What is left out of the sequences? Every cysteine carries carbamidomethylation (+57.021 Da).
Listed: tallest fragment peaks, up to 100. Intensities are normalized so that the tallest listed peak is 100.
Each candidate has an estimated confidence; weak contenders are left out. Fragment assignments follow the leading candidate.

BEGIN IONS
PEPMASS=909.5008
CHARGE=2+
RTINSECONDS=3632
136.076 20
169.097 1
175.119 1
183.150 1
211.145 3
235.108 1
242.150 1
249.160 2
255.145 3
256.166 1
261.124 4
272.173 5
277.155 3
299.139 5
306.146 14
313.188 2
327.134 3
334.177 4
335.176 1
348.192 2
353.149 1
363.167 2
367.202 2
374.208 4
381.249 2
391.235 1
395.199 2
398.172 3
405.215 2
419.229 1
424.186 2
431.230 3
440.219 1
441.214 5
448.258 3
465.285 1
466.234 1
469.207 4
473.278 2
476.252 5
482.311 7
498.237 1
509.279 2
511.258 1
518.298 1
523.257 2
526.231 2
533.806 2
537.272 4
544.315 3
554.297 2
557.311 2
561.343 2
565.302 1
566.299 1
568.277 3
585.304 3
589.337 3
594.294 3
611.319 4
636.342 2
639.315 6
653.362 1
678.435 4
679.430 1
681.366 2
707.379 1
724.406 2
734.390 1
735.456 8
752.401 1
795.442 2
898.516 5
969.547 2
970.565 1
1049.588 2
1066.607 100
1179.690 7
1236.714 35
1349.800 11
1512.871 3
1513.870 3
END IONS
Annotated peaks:
* 136.08 = Imm-Y
* 169.10 = internal-PA
* 175.12 = y1
* 183.15 = internal-LP-CO
* 211.15 = internal-LP
* 235.11 = internal-AY
* 249.16 = internal-YL-CO
* 255.15 = y2-NH3
* 272.17 = y2
* 277.16 = internal-YL
* 299.14 = internal-YY-CO
* 306.15 = b3
* 327.13 = internal-YY
* 334.18 = internal-YLG
* 381.25 = internal-LGLP
* 398.17 = internal-AYY
* 440.22 = internal-YYL
* 441.21 = a4
* 465.29 = y4-NH3
* 469.21 = b4
* 482.31 = y4
* 511.26 = internal-AYYL
* 533.81 = y10++
* 585.30 = internal-PAYGPV
* 611.32 = a6
* 639.32 = b6
* 678.44 = y6
* 724.41 = a7
* 734.39 = b7-H2O
* 735.46 = y7
* 752.40 = b7
* 898.52 = y8
* 969.55 = y9
* 1049.59 = y10-NH3
* 1066.61 = y10
* 1179.69 = y11
* 1236.71 = y12
* 1349.80 = y13
* 1512.87 = y14
* 1513.87 = y14 isotope
Rank 1: AAYYLGLPAYGPVPLPR (high, 99%)
Modified residues: none | Monoisotopic mass: 1816.9876 Da | Share of listed intensity explained: 77% | Backbone bonds with an ion: 12 of 16 | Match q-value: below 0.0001 | From protein: Small ribosomal subunit protein uS10m (RSM10, Q4IJK2) | Residues: 94-110 | Protein's organism: Gibberella zeae | Measured neutral mass: 1816.987 Da

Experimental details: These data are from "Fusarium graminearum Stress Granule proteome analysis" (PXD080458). Sample origin: Fusarium graminearum. Conditions of this sample: extract: stress granule-enriched fraction. Proteins were digested with trypsin. The measurements were made on Q Exactive.